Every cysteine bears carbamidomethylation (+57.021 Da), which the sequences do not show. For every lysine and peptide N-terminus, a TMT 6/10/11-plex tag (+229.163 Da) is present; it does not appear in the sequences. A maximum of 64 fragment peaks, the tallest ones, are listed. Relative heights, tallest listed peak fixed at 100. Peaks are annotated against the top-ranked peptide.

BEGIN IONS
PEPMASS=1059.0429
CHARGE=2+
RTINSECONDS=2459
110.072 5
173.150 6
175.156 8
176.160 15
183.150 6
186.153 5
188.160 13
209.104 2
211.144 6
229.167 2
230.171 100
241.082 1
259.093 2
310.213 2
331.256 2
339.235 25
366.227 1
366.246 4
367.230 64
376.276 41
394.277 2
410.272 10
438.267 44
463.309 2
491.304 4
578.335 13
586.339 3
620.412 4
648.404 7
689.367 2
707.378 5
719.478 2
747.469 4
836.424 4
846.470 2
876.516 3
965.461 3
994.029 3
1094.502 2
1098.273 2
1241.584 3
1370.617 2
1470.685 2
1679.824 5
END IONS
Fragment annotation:
| m/z | ion |
|---|---|
| 376.276 | y1 +K |
| 491.304 | y2 +D |
| 578.335 | y3 +S |
| 707.378 | y4 +E |
| 836.424 | y5 +E |
| 965.461 | y6 +E |
| 1094.502 | y7 +E |
| 1241.584 | y8 +F |
| 1370.617 | y9 +E |
| 1679.824 | y12 +PLV |
| 367.230 | b1 +H |
| 438.267 | b2 +A |
| 648.404 | b4 +PL |
| 747.469 | b5 +V |
| 876.516 | b6 +E |
| 689.367 | y4-H2O |
| 339.235 | a1 |
| 410.272 | a2 |
| 620.412 | a4 |
| 719.478 | a5 |
| 183.150 | internal-PL-CO |
| 211.144 | internal-PL |
| 241.082 | internal-EE-H2O |
| 259.093 | internal-EE |
| 310.213 | internal-PLV |
| 110.072 | Imm-H |
| 230.171 | cleaved tag |
Peptide: HAPLVEFEEEESDK
ID confidence: 99%
Not ruled out: none in contention
Mods: only the fixed ones
Chemical formula: C88[13C]8H147N19[15N]2O32
Theoretical neutral mass: 2116.0730 Da
Bond coverage: 12 of 13
Protein: Methylcrotonoyl-CoA carboxylase subunit alpha, mitochondrial (Mccc1, Q99MR8)
Location: 704-717
Precursor neutral mass: 2116.071 Da
Residues whose order the peaks leave open: P3-L4

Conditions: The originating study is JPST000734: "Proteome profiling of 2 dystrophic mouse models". Sampled organism(s): Mus musculus. Protease: trypsin. Instrument: Q Exactive; fragmentation: HCD.